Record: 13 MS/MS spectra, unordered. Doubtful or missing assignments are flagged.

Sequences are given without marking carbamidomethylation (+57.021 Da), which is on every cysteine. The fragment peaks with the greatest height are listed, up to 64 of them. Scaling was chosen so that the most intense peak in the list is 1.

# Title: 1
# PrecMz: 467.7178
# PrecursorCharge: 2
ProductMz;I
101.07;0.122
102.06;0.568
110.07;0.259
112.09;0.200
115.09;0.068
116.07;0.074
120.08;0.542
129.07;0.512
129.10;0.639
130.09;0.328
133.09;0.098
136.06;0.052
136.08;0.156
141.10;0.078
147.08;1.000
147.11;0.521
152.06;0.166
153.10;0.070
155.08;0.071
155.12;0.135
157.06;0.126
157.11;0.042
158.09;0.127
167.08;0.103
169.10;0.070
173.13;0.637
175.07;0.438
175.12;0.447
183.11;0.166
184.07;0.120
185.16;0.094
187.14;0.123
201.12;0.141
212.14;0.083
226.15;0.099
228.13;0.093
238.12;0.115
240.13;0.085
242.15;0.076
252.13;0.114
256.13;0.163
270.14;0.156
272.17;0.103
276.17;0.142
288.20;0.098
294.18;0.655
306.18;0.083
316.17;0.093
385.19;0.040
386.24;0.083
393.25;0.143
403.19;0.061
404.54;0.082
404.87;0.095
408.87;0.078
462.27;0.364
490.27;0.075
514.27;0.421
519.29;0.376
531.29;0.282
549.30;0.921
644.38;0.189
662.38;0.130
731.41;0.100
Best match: SSISS(ph)VFK [90%]; SSIS(ph)SVFK [10%]
Mods: phosphorylation on S5; Precursor mass error: +0.2 ppm; Matched intensity: 44%; Protein: Uncharacterized protein (NCU01283, V5IMD1); Position in protein: 1281-1288; Precursor neutral mass: 933.421 Da
Fragment ions (best match): 147.11 -> y1, 294.18 -> y2, 393.25 -> y3, 175.07 -> b2, 129.10 -> y1-H2O, 130.09 -> y1-NH3, 276.17 -> y2-H2O, 462.27 -> y4-H3PO4, 549.30 -> y5-H3PO4, 662.38 -> y6-H3PO4, 157.06 -> b2-H2O, 270.14 -> b3-H2O, 147.08 -> a2, 120.08 -> Imm-F

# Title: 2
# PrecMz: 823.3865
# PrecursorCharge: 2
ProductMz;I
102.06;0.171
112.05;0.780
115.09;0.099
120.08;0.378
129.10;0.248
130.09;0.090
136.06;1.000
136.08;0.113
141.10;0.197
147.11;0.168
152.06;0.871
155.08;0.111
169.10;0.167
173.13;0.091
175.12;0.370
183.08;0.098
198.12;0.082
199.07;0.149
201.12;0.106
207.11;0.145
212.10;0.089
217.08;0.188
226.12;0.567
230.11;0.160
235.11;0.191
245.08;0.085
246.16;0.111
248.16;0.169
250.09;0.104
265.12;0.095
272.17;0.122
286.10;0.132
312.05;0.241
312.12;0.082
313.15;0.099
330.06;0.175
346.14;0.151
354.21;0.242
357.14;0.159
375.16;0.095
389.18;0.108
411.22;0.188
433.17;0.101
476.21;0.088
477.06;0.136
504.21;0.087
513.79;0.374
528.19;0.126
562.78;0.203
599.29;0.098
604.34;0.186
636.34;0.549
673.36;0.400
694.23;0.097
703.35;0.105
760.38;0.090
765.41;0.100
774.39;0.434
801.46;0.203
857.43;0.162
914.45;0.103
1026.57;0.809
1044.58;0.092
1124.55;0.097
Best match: FSESAPQKS(ph)TSGIAR [95%]
Mods: phosphorylation on S9; Precursor mass error: +4.6 ppm; Matched intensity: 34%; Protein: Nitrogen catabolic enzyme regulatory protein (nit-2, P19212); Position in protein: 213-227; Precursor neutral mass: 1644.758 Da
Fragment ions: 175.12 -> y1, 246.16 -> y2, 604.34 -> y6, 1124.55 -> y10, 562.78 -> y10++, 235.11 -> b2, 673.36 -> y7-H3PO4, 801.46 -> y8-H3PO4, 1026.57 -> y10-H3PO4, 513.79 -> y10-H3PO4++, 346.14 -> b3-H2O, 433.17 -> b4-H2O, 504.21 -> b5-H2O, 207.11 -> a2, 774.39 -> precursor-H3PO4++, 354.21 -> internal-PQK, 102.06 -> Imm-E, 120.08 -> Imm-F

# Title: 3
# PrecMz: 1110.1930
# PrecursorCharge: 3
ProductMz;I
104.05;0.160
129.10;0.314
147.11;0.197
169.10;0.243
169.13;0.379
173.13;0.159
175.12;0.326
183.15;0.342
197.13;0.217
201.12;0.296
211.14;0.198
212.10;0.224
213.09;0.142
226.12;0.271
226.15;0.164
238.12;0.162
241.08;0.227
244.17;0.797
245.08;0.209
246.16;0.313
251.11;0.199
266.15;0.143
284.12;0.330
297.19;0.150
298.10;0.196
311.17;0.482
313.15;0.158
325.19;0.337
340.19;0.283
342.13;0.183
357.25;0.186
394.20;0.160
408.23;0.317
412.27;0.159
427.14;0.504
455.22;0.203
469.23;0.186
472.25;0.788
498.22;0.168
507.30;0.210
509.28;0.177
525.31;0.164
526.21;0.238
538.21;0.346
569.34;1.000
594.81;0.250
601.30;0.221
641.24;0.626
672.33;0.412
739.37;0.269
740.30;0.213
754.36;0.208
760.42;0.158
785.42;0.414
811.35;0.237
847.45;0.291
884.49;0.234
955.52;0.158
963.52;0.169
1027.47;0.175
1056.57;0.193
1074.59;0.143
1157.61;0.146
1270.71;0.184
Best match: DEPIEEGIDPNVTVASAVS(ph)PATTAVIAEPEAR [80%]
Precursor neutral mass: 3327.557 Da
Fragment ions: 175.12 -> y1, 246.16 -> y2, 472.25 -> y4, 601.30 -> y5, 672.33 -> y6, 785.42 -> y7, 884.49 -> y8, 955.52 -> y9, 1056.57 -> y10, 1157.61 -> y11, 245.08 -> b2, 342.13 -> b3, 311.17 -> internal-PNV, 340.19 -> internal-EPI

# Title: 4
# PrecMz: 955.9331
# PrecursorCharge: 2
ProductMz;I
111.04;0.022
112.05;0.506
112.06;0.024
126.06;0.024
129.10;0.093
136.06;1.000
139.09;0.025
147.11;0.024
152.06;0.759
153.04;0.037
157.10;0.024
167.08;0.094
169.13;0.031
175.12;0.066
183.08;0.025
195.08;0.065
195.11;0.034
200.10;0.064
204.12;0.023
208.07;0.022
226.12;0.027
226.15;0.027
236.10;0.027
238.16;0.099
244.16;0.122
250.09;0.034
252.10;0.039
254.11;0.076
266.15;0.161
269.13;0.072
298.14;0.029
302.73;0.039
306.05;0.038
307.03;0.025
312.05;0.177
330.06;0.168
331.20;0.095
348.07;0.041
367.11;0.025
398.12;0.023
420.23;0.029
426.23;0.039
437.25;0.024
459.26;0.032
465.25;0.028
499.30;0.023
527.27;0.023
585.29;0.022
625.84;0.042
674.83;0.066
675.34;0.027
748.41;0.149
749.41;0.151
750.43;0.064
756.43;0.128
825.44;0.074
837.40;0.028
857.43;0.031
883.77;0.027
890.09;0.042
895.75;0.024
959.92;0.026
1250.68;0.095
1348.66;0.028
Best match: AQS(ph)PVPEAKS(ph)PTVQSPK [99%]
Mods: phosphorylation on S3 and phosphorylation on S10; Precursor mass error: -3.7 ppm; Matched intensity: 18%; Protein: S-adenosyl-L-methionine-dependent methyltransferase (NCU05832, V5IMW3); Position in protein: 9-25; Precursor neutral mass: 1909.852 Da
Fragment ions: 147.11 -> y1, 244.16 -> y2, 331.20 -> y3, 459.26 -> y4, 756.43 -> y7, 1348.66 -> y12, 674.83 -> y12++, 200.10 -> b2, 129.10 -> y1-H2O, 226.15 -> y2-H2O, 825.44 -> y8-H3PO4, 1250.68 -> y12-H3PO4, 625.84 -> y12-H3PO4++, 183.08 -> b2-NH3, 269.13 -> b3-H3PO4, 465.25 -> b5-H3PO4

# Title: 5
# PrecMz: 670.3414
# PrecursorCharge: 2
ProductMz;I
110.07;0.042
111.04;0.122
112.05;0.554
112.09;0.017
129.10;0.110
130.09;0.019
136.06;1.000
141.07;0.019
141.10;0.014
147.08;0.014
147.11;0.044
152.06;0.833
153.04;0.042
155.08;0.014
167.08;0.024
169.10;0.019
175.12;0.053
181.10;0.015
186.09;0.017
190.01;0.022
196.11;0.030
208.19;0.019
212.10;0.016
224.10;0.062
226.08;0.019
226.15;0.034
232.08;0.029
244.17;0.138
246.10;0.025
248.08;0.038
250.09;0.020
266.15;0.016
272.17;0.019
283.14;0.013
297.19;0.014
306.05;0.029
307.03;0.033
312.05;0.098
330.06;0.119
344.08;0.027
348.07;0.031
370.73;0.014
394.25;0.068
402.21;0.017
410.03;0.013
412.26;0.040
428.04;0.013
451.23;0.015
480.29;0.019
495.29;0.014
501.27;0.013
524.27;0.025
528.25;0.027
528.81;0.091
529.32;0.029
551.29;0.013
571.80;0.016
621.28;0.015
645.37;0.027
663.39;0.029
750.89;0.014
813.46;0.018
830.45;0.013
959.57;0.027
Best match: GGAPPAKPAT(ph)PAPK [90%]
Mods: phosphorylation on T10; Precursor mass error: -1.1 ppm; Matched intensity: 16%; Protein: Replication factor C subunit 1 (NCU06767, Q7SCC0); Position in protein: 13-26; Precursor neutral mass: 1338.668 Da
Fragment ions: 147.11 -> y1, 244.17 -> y2, 412.26 -> y4, 186.09 -> b3, 283.14 -> b4, 451.23 -> b6, 129.10 -> y1-H2O, 130.09 -> y1-NH3, 226.15 -> y2-H2O, 297.19 -> y3-H2O, 394.25 -> y4-H2O, 495.29 -> y5-H3PO4, 663.39 -> y7-H3PO4, 959.57 -> y10-H3PO4, 480.29 -> y10-H3PO4++, 528.81 -> y11-H3PO4++, 830.45 -> b10-H3PO4

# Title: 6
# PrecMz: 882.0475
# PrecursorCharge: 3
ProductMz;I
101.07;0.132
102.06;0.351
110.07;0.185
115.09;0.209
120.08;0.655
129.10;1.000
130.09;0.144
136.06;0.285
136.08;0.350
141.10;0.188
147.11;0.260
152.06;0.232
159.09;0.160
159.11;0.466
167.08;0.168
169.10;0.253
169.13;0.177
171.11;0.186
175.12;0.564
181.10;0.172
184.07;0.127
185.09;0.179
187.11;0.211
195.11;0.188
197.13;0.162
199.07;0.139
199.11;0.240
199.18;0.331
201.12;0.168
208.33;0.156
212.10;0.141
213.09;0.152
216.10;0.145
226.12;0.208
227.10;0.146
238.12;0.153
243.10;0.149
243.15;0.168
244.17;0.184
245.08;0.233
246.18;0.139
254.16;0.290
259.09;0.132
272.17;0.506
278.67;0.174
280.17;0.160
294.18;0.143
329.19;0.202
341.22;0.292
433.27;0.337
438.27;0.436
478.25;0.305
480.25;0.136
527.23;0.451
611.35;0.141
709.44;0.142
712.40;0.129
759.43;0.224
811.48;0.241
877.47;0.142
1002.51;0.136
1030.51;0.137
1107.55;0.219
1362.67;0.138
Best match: RPS(ph)LNHANT(ph)MPASPTFDVAASGSR [55%]
Precursor neutral mass: 2643.121 Da
Fragment ions: 175.12 -> y1, 1107.55 -> y11, 1362.67 -> y14, 254.16 -> b2, 527.23 -> b9-H3PO4++, 110.07 -> Imm-H, 120.08 -> Imm-F

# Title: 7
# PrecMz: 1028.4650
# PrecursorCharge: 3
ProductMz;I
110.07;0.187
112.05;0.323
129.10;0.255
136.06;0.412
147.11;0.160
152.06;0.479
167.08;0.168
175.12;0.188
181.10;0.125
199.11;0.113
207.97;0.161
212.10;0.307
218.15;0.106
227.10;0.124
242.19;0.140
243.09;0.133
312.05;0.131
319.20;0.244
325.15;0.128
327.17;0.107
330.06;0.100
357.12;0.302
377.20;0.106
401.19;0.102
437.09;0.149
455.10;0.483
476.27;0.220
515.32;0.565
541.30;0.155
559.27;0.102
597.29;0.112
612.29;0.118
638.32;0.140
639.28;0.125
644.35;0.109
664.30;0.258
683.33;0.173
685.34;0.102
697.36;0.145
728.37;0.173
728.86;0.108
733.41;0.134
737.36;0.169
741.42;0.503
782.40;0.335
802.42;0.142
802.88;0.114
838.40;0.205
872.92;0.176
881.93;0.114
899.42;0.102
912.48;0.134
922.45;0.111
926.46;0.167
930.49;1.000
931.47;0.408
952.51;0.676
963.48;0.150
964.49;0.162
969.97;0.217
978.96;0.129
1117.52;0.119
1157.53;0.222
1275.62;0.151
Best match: KLS(ph)TEPTQST(ph)PPTTAESSQPNPEPVTAK [25%]; KLST(ph)EPTQST(ph)PPTTAESSQPNPEPVTAK [10%]; KLS(ph)TEPTQSTPPTTAES(ph)SQPNPEPVTAK [10%]; KLS(ph)TEPTQS(ph)TPPTTAESSQPNPEPVTAK [10%]
Precursor neutral mass: 3082.373 Da
Fragment ions (best match): 147.11 -> y1, 218.15 -> y2, 319.20 -> y3, 515.32 -> y5, 741.42 -> y7, 952.51 -> y9, 242.19 -> b2, 639.28 -> b5, 129.10 -> y1-H2O, 541.30 -> b5-H3PO4, 327.17 -> internal-PTQ, 597.29 -> internal-PPTTAE

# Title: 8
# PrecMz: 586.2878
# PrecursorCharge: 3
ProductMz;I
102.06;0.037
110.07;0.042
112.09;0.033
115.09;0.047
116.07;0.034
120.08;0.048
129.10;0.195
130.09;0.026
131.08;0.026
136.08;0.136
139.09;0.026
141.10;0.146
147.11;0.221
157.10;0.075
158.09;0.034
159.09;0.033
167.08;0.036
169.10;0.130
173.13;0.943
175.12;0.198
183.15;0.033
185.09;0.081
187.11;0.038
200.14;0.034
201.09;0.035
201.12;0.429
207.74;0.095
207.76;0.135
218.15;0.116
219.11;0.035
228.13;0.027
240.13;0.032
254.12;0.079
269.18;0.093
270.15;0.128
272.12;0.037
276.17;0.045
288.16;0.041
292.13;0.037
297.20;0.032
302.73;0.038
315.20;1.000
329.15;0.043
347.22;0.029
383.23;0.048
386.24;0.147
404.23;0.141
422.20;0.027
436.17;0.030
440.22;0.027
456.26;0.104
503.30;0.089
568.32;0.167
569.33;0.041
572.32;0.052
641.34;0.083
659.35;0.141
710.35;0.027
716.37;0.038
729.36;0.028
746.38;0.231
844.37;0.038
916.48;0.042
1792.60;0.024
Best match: SISLAPSSGLSSS(ph)VQTR [90%]; SISLAPSSGLSS(ph)SVQTR [5%]
Mods: phosphorylation on S13; Precursor mass error: +0.7 ppm; Matched intensity: 42%; Protein: F-box domain-containing protein (NCU07746, Q7S1T2); Position in protein: 21-37; Precursor neutral mass: 1755.842 Da
Fragment ions (best match): 175.12 -> y1, 276.17 -> y2, 404.23 -> y3, 503.30 -> y4, 844.37 -> y7, 201.12 -> b2, 288.16 -> b3, 569.33 -> b6, 158.09 -> y1-NH3, 572.32 -> y5-H3PO4, 659.35 -> y6-H3PO4, 746.38 -> y7-H3PO4, 916.48 -> y9-H3PO4, 270.15 -> b3-H2O, 383.23 -> b4-H2O, 173.13 -> a2, 254.12 -> internal-PSS-H2O, 272.12 -> internal-PSS, 329.15 -> internal-PSSG, 112.09 -> Imm-R-NH3

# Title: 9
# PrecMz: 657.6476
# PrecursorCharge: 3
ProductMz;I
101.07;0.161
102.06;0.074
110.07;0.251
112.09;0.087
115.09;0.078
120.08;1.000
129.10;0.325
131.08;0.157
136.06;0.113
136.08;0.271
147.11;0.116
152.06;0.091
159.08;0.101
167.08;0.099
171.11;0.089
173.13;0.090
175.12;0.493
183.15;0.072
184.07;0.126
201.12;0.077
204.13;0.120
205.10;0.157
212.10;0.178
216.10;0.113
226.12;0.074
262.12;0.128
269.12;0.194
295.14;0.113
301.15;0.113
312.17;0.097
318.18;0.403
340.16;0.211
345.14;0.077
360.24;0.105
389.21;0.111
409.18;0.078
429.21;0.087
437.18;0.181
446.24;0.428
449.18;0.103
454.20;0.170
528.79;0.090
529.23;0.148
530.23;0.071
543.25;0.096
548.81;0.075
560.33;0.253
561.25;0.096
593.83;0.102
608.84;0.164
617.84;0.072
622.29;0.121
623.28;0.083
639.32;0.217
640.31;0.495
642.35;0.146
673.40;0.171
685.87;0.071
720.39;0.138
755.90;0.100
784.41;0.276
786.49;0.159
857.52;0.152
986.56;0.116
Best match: SAFGAS(ph)SGGLSGAPMRPGKR [85%]; SAFGASS(ph)GGLSGAPMRPGKR [5%]
Mods: phosphorylation on S6; Precursor mass error: +0.8 ppm; Matched intensity: 28%; Protein: Protein stu-1 (stu-1, Q7S9L2); Position in protein: 618-637; Precursor neutral mass: 1969.921 Da
Fragment ions (best match): 175.12 -> y1, 360.24 -> y3, 528.79 -> y10++, 642.35 -> y13++, 685.87 -> y14++, 159.08 -> b2, 720.39 -> y15-H3PO4++, 755.90 -> y16-H3PO4++, 784.41 -> y17-H3PO4++, 131.08 -> a2, 216.10 -> internal-SGA, 226.12 -> internal-GAP, 112.09 -> Imm-R-NH3, 120.08 -> Imm-F

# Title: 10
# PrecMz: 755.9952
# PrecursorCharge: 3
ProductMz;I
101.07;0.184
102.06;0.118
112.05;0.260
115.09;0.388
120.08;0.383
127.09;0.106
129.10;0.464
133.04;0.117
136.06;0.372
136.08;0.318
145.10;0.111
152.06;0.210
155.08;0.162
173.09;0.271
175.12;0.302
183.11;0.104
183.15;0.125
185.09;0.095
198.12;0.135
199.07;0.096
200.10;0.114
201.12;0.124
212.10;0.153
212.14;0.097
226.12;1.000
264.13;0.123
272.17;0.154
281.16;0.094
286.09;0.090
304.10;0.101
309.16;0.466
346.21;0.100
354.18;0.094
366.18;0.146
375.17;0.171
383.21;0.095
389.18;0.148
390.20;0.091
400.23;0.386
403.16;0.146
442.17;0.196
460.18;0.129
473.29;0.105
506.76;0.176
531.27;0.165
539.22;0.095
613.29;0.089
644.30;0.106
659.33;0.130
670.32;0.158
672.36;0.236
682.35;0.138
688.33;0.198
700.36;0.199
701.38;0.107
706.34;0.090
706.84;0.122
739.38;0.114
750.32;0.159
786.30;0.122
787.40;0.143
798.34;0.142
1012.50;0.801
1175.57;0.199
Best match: S(ph)SM(ox)VGPPNPQYPQQQMPQR [60%]; SS(ph)M(ox)VGPPNPQYPQQQMPQR [35%]
Protein: Vacuolar protein sorting-associated protein 27 (vps27, Q7RZJ2); Position in protein: 525-543; Precursor neutral mass: 2264.964 Da
Fragment ions (best match): 175.12 -> y1, 400.23 -> y3, 531.27 -> y4, 659.33 -> y5, 787.40 -> y6, 1012.50 -> y8, 506.76 -> y8++, 1175.57 -> y9, 383.21 -> y3-NH3, 304.10 -> b3-H3PO4, 403.16 -> b4-H3PO4, 460.18 -> b5-H3PO4, 750.32 -> precursor-NH3+++, 309.16 -> internal-PPN, 354.18 -> internal-PQQ, 366.18 -> internal-GPPN, 389.18 -> internal-PQY, 101.07 -> Imm-Q, 136.08 -> Imm-Y

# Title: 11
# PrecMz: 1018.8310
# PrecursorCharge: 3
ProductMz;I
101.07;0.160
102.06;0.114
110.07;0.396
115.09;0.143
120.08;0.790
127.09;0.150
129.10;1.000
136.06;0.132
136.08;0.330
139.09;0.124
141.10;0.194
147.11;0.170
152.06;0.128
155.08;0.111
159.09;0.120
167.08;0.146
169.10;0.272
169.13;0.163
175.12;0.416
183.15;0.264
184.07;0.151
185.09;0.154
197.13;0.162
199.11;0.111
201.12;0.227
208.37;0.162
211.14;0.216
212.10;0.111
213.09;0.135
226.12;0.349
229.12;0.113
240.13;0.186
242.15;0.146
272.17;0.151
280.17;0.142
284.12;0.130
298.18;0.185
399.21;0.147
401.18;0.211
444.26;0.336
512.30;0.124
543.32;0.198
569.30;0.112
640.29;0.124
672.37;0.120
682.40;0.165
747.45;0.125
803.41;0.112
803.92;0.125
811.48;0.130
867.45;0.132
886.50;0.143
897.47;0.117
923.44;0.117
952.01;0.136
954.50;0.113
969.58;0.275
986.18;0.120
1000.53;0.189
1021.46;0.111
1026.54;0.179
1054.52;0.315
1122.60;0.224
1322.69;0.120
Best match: GNS(ph)RQDSLTIPLSPSVANHNTIEVPATR [65%]; GNSRQDS(ph)LTIPLSPSVANHNTIEVPATR [15%]; GNSRQDSLT(ph)IPLSPSVANHNTIEVPATR [10%]
Protein: HAD-superfamily hydrolase (cut-1, V5IM63); Position in protein: 58-85; Precursor neutral mass: 3053.471 Da
Fragment ions (best match): 175.12 -> y1, 444.26 -> y4, 543.32 -> y5, 672.37 -> y6, 886.50 -> y8, 1000.53 -> y9, 569.30 -> y10++, 1322.69 -> y12, 952.01 -> y18++, 640.29 -> b6-H3PO4, 1054.52 -> b10-H3PO4, 986.18 -> precursor-H3PO4+++, 280.17 -> internal-PLS-H2O, 298.18 -> internal-PLS, 101.07 -> Imm-Q, 102.06 -> Imm-E, 110.07 -> Imm-H

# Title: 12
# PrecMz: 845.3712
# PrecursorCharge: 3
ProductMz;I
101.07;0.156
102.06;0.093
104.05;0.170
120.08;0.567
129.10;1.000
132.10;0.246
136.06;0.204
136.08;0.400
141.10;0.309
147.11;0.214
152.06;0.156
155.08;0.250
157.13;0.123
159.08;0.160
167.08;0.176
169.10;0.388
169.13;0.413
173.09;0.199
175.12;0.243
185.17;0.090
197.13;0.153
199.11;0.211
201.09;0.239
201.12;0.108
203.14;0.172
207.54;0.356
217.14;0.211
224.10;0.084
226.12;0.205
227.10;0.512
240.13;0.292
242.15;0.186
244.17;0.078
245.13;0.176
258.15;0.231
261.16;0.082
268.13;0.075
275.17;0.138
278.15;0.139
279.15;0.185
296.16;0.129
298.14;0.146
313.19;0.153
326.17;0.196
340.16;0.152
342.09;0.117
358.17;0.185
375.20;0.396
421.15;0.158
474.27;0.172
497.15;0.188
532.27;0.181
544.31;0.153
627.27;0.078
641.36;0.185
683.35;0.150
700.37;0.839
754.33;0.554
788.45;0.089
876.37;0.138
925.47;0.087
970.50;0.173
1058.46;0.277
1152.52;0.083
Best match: TS(ph)PMPPTVEDDLLGDADPEVNNK [80%]; T(ph)SPMPPTVEDDLLGDADPEVNNK [5%]
Protein: EF hand domain-containing protein (NCU09469, Q7SC12); Position in protein: 510-532; Precursor neutral mass: 2533.092 Da
Fragment ions (best match): 147.11 -> y1, 261.16 -> y2, 375.20 -> y3, 474.27 -> y4, 700.37 -> y6, 497.15 -> b4, 129.10 -> y1-H2O, 358.17 -> y3-NH3, 683.35 -> y6-NH3, 268.13 -> b3-H3PO4, 102.06 -> Imm-E, 104.05 -> Imm-M

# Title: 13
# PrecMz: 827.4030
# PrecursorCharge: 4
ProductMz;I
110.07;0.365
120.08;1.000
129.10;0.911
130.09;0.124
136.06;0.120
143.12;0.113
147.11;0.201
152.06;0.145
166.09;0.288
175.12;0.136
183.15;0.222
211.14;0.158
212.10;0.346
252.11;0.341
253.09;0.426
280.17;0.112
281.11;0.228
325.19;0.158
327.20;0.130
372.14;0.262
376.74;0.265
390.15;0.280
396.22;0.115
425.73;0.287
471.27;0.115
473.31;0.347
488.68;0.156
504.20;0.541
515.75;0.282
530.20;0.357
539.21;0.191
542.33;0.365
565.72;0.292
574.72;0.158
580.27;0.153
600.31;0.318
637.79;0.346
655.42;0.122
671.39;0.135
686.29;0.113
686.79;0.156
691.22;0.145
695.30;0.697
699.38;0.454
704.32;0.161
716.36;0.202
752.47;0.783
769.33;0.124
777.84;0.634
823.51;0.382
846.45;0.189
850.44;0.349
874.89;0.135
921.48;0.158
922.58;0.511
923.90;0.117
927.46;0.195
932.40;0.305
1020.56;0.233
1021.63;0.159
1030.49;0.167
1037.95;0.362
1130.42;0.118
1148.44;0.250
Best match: DHHNPMEDTAPIKFDDPNLVVAPLS(ph)PTKK [98%]
Mods: phosphorylation on S25; Precursor mass error: +1.1 ppm; Matched intensity: 67%; Protein: Extragenic suppressor of kinetochore protein 1 (NCU15835, V5IMC7); Position in protein: 520-548; Precursor neutral mass: 3305.583 Da
Fragment ions: 147.11 -> y1, 473.31 -> y4, 850.44 -> y7, 425.73 -> y7++, 921.48 -> y8, 1020.56 -> y9, 253.09 -> b2, 390.15 -> b3, 504.20 -> b4, 488.68 -> b8++, 539.21 -> b9++, 1148.44 -> b10, 574.72 -> b10++, 874.89 -> b15++, 932.40 -> b16++, 1037.95 -> b18++, 129.10 -> y1-H2O, 130.09 -> y1-NH3, 542.33 -> y5-H3PO4, 655.42 -> y6-H3PO4, 752.47 -> y7-H3PO4, 376.74 -> y7-H3PO4++, 823.51 -> y8-H3PO4, 922.58 -> y9-H3PO4, 372.14 -> b3-H2O, 530.20 -> b9-H2O++, 565.72 -> b10-H2O++, 923.90 -> b16-NH3++, 183.15 -> internal-PI-CO, 211.14 -> internal-PI, 212.10 -> internal-NP, 252.11 -> internal-HN, 325.19 -> internal-PNL, 327.20 -> internal-NLV, 716.36 -> internal-PIKFDD, 110.07 -> Imm-H, 120.08 -> Imm-F

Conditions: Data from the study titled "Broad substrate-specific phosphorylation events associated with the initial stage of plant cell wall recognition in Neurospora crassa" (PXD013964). Taxonomy: Neurospora crassa. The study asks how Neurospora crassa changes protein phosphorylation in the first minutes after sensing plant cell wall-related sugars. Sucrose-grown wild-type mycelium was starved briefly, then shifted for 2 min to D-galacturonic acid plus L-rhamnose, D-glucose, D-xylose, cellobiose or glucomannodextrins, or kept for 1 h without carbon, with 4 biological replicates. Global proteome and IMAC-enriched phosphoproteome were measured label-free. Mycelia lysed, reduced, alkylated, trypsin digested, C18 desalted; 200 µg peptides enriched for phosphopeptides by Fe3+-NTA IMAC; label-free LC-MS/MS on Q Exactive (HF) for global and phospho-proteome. Cleavage enzyme: trypsin.